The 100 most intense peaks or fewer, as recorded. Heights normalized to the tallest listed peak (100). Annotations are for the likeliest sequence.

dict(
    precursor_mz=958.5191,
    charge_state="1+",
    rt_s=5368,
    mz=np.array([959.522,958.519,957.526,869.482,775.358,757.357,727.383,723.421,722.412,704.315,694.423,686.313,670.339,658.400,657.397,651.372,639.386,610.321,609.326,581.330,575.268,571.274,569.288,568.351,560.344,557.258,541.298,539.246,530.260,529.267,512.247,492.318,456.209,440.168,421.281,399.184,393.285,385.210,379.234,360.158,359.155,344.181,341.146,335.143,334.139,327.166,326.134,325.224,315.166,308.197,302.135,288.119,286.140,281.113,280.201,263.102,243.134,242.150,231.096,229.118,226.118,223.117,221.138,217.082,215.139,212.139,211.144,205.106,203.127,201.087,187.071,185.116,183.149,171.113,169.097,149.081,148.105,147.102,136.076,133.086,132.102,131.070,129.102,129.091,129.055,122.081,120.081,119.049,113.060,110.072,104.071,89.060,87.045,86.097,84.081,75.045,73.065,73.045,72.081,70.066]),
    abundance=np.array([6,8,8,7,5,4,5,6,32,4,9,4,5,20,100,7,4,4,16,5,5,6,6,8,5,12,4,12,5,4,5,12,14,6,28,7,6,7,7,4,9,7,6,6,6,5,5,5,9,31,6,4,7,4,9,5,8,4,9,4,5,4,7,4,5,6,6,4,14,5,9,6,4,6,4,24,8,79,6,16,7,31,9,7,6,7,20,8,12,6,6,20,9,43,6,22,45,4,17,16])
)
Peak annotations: y5 at 560.344, y6 at 657.397, b2 at 231.096, b3 at 302.135, b4 at 399.184, b6 at 609.326, b7 at 722.412, b8 at 869.482, a6 at 581.330, parent at 958.519, int PPI at 308.197, int APPI at 379.234, int PPII at 421.281, int PPIIF at 568.351, imm. P at 70.066, imm. L/I at 86.097, imm. F at 120.081, y6 M+1 at 658.400, b7 M+1 at 723.421, parent M+1 at 959.522
Assignment: TEAPPIIFA
Confidence: probable, 90%
Modified residues: none
Elemental formula: C46H71N9O13
Theoretical neutral mass: 957.5171 Da
Precursor mass error: -5.5 ppm
Explained intensity: 35%
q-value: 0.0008
Taxon: Homo sapiens

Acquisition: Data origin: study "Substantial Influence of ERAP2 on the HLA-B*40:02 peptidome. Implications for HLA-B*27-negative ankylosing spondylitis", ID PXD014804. In terms of species, the sample is from Homo sapiens. Recorded for this sample: strain: HMy2.C1R transfected with HLA-B*40:02; material: B lymphoblastoid cells; extract: HLA class I-bound peptides (W6/32 immunoaffinity, acid elution). No protease step here; the peptides were measured undigested. MS/MS on Q Exactive, fragmentation by HCD.